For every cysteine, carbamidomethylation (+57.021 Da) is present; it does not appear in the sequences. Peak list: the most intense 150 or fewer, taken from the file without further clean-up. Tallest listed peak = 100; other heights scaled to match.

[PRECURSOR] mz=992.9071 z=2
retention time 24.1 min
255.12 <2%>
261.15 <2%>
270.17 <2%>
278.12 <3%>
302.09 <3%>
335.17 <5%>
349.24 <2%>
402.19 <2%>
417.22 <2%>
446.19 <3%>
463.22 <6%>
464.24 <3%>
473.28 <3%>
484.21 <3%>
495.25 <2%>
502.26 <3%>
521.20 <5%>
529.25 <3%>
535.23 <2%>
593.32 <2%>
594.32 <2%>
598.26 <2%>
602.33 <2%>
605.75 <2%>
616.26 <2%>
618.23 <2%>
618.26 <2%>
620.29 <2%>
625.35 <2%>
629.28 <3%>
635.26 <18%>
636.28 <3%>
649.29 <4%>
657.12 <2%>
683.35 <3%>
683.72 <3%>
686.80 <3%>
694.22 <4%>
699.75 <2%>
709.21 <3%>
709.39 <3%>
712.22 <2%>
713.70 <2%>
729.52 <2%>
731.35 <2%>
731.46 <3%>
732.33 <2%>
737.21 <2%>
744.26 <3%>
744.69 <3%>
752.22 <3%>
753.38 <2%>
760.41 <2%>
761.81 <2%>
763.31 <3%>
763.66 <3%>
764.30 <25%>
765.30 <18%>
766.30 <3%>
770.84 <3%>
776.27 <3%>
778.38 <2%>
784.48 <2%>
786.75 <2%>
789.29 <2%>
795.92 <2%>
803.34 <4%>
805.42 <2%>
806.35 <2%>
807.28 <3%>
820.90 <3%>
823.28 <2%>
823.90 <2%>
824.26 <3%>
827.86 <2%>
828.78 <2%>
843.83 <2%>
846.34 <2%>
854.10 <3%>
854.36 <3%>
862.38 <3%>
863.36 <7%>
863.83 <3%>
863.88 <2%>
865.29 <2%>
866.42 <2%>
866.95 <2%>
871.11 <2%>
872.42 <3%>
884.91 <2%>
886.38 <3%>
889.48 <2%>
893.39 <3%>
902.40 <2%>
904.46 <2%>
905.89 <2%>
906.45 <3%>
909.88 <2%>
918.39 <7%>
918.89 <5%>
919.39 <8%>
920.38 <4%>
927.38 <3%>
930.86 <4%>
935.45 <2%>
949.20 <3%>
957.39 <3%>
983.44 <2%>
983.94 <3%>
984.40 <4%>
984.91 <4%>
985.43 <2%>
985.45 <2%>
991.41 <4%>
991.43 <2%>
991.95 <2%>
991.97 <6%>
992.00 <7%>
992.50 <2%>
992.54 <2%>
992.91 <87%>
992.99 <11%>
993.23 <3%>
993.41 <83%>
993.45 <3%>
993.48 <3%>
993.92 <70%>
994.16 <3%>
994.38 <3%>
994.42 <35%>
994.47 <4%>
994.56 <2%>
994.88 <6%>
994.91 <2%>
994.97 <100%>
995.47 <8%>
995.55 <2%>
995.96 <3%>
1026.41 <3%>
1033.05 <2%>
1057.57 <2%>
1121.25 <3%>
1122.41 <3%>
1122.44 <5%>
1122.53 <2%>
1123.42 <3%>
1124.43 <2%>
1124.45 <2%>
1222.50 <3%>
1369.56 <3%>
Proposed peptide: MEEMKNVEMVEGDQGQM (prob. 99%)
Mass error: -2.5 ppm | Bond coverage: 10 of 16 | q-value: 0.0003 | Source protein: Hexokinase-1 (HK1, P19367) | Observed mass: 1983.800 Da | Termini: one end was not made by the enzyme
Explained peaks: [(764.30, "y7"), (635.26, "y6"), (863.36, "y8"), (463.22, "y4"), (521.20, "b4"), (1122.44, "b9"), (335.17, "y3"), (649.29, "b5"), (1222.50, "y11"), (636.28, "y6 M+1"), (862.38, "b7"), (763.31, "b6"), (446.19, "y4-NH3"), (278.12, "y2"), (618.23, "y6-NH3")]

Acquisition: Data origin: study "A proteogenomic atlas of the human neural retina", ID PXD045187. Organism of origin: Homo sapiens. Sample details: material: neural retina; clinical group: healthy (no visual impairment). The enzyme used for digestion was chymotrypsin. For these measurements the instrument was timsTOF Pro 2. Fragment m/z values are accurate only to about 0.5.